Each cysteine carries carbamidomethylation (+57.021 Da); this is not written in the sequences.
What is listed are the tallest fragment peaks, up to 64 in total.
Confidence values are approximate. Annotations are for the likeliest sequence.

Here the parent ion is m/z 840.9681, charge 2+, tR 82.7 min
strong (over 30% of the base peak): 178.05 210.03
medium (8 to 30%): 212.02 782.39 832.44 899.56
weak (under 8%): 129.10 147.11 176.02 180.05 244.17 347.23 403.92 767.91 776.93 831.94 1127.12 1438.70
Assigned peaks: 129.10 = y1-H2O; 147.11 = y1; 347.23 = y3; 767.91 = b14++; 782.39 = b7; 899.56 = y8
Match: RGEPVQDPDKIVSLK
Assignment confidence: 0.60
Measured neutral mass: 1679.922 Da

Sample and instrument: Protein cleavage by trypsin. The instrument used was Q Exactive.